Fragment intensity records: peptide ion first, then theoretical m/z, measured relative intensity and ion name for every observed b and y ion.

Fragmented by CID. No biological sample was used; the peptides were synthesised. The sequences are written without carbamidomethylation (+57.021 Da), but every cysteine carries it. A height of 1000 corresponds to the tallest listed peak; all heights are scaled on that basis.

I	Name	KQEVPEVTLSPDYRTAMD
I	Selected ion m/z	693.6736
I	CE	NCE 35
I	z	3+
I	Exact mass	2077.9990
243.140 ... 10 "b4²⁺"
257.161 ... 7 "b2"
265.085 ... 69 "y2"
297.139 ... 9 "y5²⁺"
336.122 ... 13 "y3"
356.187 ... 9 "b6²⁺"
386.203 ... 13 "b3"
405.721 ... 28 "b7²⁺"
436.184 ... 7 "y7²⁺"
437.170 ... 33 "y4"
456.245 ... 60 "b8²⁺"
484.711 ... 262 "y8²⁺"
485.272 ... 471 "b4"
512.787 ... 191 "b9²⁺"
528.227 ... 231 "y9²⁺"
556.303 ... 332 "b10²⁺"
582.325 ... 36 "b5"
584.769 ... 69 "y10²⁺"
593.271 ... 41 "y5"
635.293 ... 55 "y11²⁺"
662.343 ... 108 "b12²⁺"
684.827 ... 208 "y12²⁺"
711.367 ... 41 "b6"
743.875 ... 22 "b13²⁺"
749.348 ... 41 "y13²⁺"
756.334 ... 51 "y6"
797.875 ... 68 "y14²⁺"
810.436 ... 87 "b7"
821.925 ... 74 "b14²⁺"
847.409 ... 16 "y15²⁺"
871.361 ... 44 "y7"
872.449 ... 118 "b15²⁺"
907.968 ... 1000 "b16²⁺"
911.483 ... 115 "b8"
968.414 ... 634 "y8"
973.488 ... 167 "b17²⁺"
975.959 ... 53 "y17²⁺"
1024.567 ... 93 "b9"
1055.446 ... 281 "y9"
1111.599 ... 113 "b10"
1168.530 ... 13 "y10"
1208.652 ... 1 "b11"
1269.578 ... 11 "y11"
1323.679 ... 3 "b12"
1368.646 ... 1 "y12"
1486.742 ... 1 "b13"
1497.689 ... 1 "y13"
1594.742 ... 1 "y14"
//

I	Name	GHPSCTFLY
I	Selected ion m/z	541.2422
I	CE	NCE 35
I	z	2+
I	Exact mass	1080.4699
182.081 ... 408 "y1"
190.090 ... 2 "b4²⁺"
195.088 ... 11 "b2"
270.105 ... 34 "b5²⁺"
292.140 ... 15 "b3"
295.165 ... 234 "y2"
320.629 ... 1 "b6²⁺"
379.172 ... 22 "b4"
394.163 ... 80 "b7²⁺"
442.234 ... 105 "y3"
450.705 ... 1000 "b8²⁺"
512.732 ... 53 "y8²⁺"
640.251 ... 49 "b6"
703.312 ... 10 "y5"
787.319 ... 344 "b7"
790.344 ... 4 "y6"
887.397 ... 20 "y7"
900.403 ... 928 "b8"
1024.456 ... 1 "y8"
//

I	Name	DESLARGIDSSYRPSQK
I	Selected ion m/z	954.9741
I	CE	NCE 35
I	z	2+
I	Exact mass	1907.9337
275.171 ... 2 "y2"
332.109 ... 2 "b3"
362.203 ... 9 "y3"
445.193 ... 6 "b4"
459.256 ... 45 "y4"
479.235 ... 6 "b9²⁺"
516.230 ... 14 "b5"
534.259 ... 4 "y9²⁺"
566.267 ... 9 "b11²⁺"
615.357 ... 23 "y5"
619.312 ... 20 "y11²⁺"
672.331 ... 66 "b6"
697.363 ... 27 "y12²⁺"
725.850 ... 64 "b13²⁺"
729.353 ... 36 "b7"
774.376 ... 37 "b14²⁺"
778.421 ... 37 "y6"
789.423 ... 59 "y14²⁺"
817.892 ... 115 "b15²⁺"
832.939 ... 433 "y15²⁺"
842.437 ... 221 "b8"
865.453 ... 165 "y7"
881.921 ... 244 "b16²⁺"
897.461 ... 1000 "y16²⁺"
957.464 ... 72 "b9"
1044.496 ... 22 "b10"
1067.512 ... 23 "y9"
1131.528 ... 13 "b11"
1180.596 ... 17 "y10"
1237.617 ... 69 "y11"
1294.591 ... 17 "b12"
1393.718 ... 26 "y12"
1450.692 ... 24 "b13"
1464.755 ... 7 "y13"
1547.745 ... 7 "b14"
1577.839 ... 4 "y14"
1634.777 ... 13 "b15"
1762.835 ... 16 "b16"
//

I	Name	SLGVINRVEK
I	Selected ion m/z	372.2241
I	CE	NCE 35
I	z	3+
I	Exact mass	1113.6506
147.113 ... 3 "y1"
188.116 ... 1 "y3²⁺"
201.123 ... 93 "b2"
258.145 ... 5 "b3"
266.166 ... 1 "y4²⁺"
276.155 ... 1 "y2"
357.213 ... 11 "b4"
375.224 ... 1 "y3"
379.730 ... 35 "y6²⁺"
420.259 ... 1 "b8²⁺"
429.264 ... 19 "y7²⁺"
457.775 ... 1000 "y8²⁺"
470.297 ... 2 "b5"
484.780 ... 3 "b9²⁺"
514.317 ... 15 "y9²⁺"
531.325 ... 1 "y4"
584.340 ... 2 "b6"
645.368 ... 2 "y5"
740.441 ... 1 "b7"
758.452 ... 1 "y6"
839.510 ... 1 "b8"
857.520 ... 1 "y7"
//

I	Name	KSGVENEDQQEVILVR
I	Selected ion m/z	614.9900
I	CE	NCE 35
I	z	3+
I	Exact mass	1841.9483
175.119 ... 25 "y1"
186.616 ... 2 "b4²⁺"
194.139 ... 1 "y3²⁺"
216.134 ... 8 "b2"
250.681 ... 13 "y4²⁺"
251.137 ... 13 "b5²⁺"
273.156 ... 2 "b3"
274.187 ... 188 "y2"
300.216 ... 19 "y5²⁺"
308.158 ... 2 "b6²⁺"
364.737 ... 15 "y6²⁺"
372.224 ... 103 "b4"
372.680 ... 103 "b7²⁺"
387.271 ... 449 "y3"
428.766 ... 112 "y7²⁺"
430.193 ... 80 "b8²⁺"
492.795 ... 78 "y8²⁺"
494.223 ... 139 "b9²⁺"
500.355 ... 1000 "y4"
501.267 ... 371 "b5"
550.309 ... 113 "y9²⁺"
558.252 ... 433 "b10²⁺"
599.424 ... 817 "y5"
615.310 ... 1 "b6"
622.773 ... 96 "b11²⁺"
672.307 ... 393 "b12²⁺"
728.466 ... 738 "y6"
728.849 ... 738 "b13²⁺"
736.373 ... 20 "y12²⁺"
744.352 ... 122 "b7"
785.391 ... 232 "b14²⁺"
785.907 ... 232 "y13²⁺"
814.418 ... 3 "y14²⁺"
834.926 ... 65 "b15²⁺"
856.525 ... 204 "y7"
857.934 ... 98 "y15²⁺"
859.379 ... 187 "b8"
984.584 ... 24 "y8"
987.438 ... 180 "b9"
1099.611 ... 24 "y9"
1115.496 ... 32 "b10"
1228.653 ... 7 "y10"
1244.539 ... 19 "b11"
1343.607 ... 7 "b12"
//

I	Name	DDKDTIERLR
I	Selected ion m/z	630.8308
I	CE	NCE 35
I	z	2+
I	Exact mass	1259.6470
175.119 ... 1 "y1"
231.061 ... 2 "b2"
288.119 ... 32 "b5²⁺"
288.203 ... 32 "y2"
359.156 ... 15 "b3"
394.243 ... 328 "y6²⁺"
409.182 ... 2 "b7²⁺"
444.304 ... 65 "y3"
451.756 ... 88 "y7²⁺"
474.183 ... 67 "b4"
487.233 ... 4 "b8²⁺"
515.804 ... 1000 "y8²⁺"
543.775 ... 20 "b9²⁺"
573.317 ... 353 "y9²⁺"
573.347 ... 353 "y4"
575.231 ... 13 "b5"
686.431 ... 13 "y5"
688.315 ... 8 "b6"
787.478 ... 99 "y6"
817.357 ... 16 "b7"
902.505 ... 16 "y7"
973.458 ... 14 "b8"
1030.600 ... 5 "y8"
1086.543 ... 31 "b9"
//